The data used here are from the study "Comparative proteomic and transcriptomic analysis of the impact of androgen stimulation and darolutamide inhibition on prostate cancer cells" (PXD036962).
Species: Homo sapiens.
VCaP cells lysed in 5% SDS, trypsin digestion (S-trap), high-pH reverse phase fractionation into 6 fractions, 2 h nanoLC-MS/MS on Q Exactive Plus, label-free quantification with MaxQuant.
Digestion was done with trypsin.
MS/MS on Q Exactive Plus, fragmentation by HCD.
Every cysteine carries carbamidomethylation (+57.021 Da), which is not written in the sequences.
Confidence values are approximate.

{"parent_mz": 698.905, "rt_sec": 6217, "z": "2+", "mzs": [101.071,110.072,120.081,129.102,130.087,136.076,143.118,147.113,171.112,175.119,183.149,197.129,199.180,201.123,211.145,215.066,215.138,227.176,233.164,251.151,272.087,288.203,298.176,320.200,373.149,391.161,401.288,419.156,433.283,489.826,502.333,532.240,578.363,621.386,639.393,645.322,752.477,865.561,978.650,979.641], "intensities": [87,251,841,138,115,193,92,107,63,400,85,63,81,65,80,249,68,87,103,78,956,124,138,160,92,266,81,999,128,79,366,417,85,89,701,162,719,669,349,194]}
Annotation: 110.072 Imm-H, 120.081 Imm-F, 175.119 y1, 197.129 internal-TL-H2O, 199.180 internal-LL-CO, 215.066 b2, 215.138 internal-TL, 227.176 internal-LL, 251.151 internal-LH, 272.087 b3, 288.203 y2, 391.161 a4, 401.288 y3, 419.156 b4, 433.283 y7²⁺, 489.826 y8²⁺, 502.333 y4, 532.240 b5, 621.386 y5-H2O, 639.393 y5, 645.322 b6, 752.477 y6, 865.561 y7, 978.650 y8
Call: [+27.9949]-EGGFLLLHTLLR
Probability: 0.90
Close rivals: nothing close
Mods: formylation on the N-terminus
Intensity explained: 82%
Bonds covered: 10 of 11
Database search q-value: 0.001
From protein: Fatty acid synthase (FASN, P49327)
Protein positions: 1338-1349
Species: Homo sapiens